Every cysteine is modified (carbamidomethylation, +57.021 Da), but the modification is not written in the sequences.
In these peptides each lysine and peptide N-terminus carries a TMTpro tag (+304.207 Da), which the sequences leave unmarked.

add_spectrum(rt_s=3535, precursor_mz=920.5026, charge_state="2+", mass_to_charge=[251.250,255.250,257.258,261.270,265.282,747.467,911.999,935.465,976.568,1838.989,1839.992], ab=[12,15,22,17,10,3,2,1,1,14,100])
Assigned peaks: 747.467 = y4, 976.568 = y7 +AGT, 935.465 = b6, 911.999 = parent-NH3^2, 1839.992 = parent
First choice: ETAEEAGTPQAK
Match probability: 0.90
Other candidates: nothing close
Mods: only the fixed ones
Calculated monoisotopic mass: 1838.9871 Da
Precursor mass error: +1.9 ppm
Intensity explained: 54%
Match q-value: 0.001
Measured neutral mass: 1838.991 Da
Peptide ends: one end was not made by the enzyme
Order not shown by the fragments: E1-E5, G7-T8, P9-K12

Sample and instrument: Sample source (organism): Cricetulus griseus. Sample conditions: run type: fraction series; strain: CHO-K1 GS; material: cells; extract: tryptic peptides, high pH reversed-phase fraction; fraction: fraction 1. Digestion enzyme: trypsin. The experiment used timsTOF Pro as its mass spectrometer.